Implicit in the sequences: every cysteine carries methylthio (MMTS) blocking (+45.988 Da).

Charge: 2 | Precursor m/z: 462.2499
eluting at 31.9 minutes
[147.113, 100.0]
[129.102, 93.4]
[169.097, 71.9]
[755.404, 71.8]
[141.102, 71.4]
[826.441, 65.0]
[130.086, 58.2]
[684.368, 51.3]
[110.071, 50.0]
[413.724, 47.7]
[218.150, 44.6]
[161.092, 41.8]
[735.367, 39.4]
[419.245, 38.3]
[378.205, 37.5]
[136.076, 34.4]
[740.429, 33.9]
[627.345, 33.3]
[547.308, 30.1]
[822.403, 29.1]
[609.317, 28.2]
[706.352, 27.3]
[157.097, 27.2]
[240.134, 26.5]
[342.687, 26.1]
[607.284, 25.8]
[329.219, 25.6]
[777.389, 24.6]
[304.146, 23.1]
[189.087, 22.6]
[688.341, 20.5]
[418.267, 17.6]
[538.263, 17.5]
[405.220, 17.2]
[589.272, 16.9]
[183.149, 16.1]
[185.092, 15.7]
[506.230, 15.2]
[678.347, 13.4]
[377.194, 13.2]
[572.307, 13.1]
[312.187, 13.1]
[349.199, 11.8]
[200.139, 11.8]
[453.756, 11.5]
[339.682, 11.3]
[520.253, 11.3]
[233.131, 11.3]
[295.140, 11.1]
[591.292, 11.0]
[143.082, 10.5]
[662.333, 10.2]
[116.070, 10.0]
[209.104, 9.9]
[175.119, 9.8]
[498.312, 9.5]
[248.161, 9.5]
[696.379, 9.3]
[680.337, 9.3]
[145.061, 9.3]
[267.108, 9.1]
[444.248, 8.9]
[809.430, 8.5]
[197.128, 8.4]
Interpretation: KEDHPGIK
Assignment confidence: 35%
Also possible: SARDVFTK [10%]
Another sequence also explains some of the peaks.
Observed mass: 922.485 Da
Peaks accounted for, assuming the first:
immonium H: 110.071
y1-H2O: 129.102
y1-NH3: 130.086
y1: 147.113
b2-H2O: 240.134
b5-H2O++: 295.140
b5++: 304.146
b5-H2O: 589.272
b5: 607.284
b7: 777.389

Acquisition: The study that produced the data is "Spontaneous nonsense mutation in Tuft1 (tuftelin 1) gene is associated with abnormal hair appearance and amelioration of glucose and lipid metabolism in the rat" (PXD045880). Sample source (organism): Rattus norvegicus. The protease used was trypsin. MS/MS on Orbitrap Exploris 480, fragmentation by HCD.